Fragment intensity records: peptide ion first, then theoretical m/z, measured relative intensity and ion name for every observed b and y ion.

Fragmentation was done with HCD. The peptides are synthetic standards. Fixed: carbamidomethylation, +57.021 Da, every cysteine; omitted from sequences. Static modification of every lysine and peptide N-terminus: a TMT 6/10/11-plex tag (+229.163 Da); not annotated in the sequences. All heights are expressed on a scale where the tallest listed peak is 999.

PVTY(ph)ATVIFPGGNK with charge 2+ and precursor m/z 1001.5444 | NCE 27
BEGIN PEAKS
376.2757  330 "y1"
426.2914  320 "b2"
490.3187  50 "y2"
527.3391  130 "b3"
547.3401  50 "y3"
604.3616  50 "y4"
701.4144  899 "y5"
770.3687  60 "b4"
841.4058  120 "b5"
848.4828  490 "y6"
942.4535  90 "b6"
961.5668  999 "y7"
1041.5220  260 "b7"
1060.6353  100 "y8"
1154.6060  400 "b8"
1301.6744  290 "b9"
END PEAKS

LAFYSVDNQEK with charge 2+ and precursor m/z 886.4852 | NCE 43
BEGIN PEAKS
343.2543  999 "b1"
376.2757  519 "y1"
414.2914  989 "b2"
505.3183  230 "y2"
561.3598  599 "b3"
633.3769  130 "y3"
724.4232  280 "b4"
747.4199  290 "y4"
811.4551  220 "b5"
862.4468  120 "y5"
910.5236  50 "b6"
961.5152  60 "y6"
1025.5505  140 "b7"
1048.5472  110 "y7"
1139.5934  60 "b8"
1211.6106  50 "y8"
END PEAKS

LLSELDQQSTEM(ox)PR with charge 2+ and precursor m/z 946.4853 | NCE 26
BEGIN PEAKS
175.1190  30 "y1"
272.1717  200 "y2"
343.2543  629 "b1"
419.2071  200 "y3"
456.3383  519 "b2"
543.3704  190 "b3"
548.2497  30 "y4"
649.2974  40 "y5"
672.4130  300 "b4"
736.3294  100 "y6"
785.4970  200 "b5"
864.3880  60 "y7"
900.5240  999 "b6"
992.4466  539 "y8"
1028.5825  110 "b7"
1107.4735  120 "y9"
1156.6411  140 "b8"
1220.5576  110 "y10"
1344.7208  30 "b10"
1349.6002  60 "y11"
1436.6322  160 "y12"
1473.7634  130 "b11"
1549.7163  140 "y13"
1620.7988  60 "b12"
END PEAKS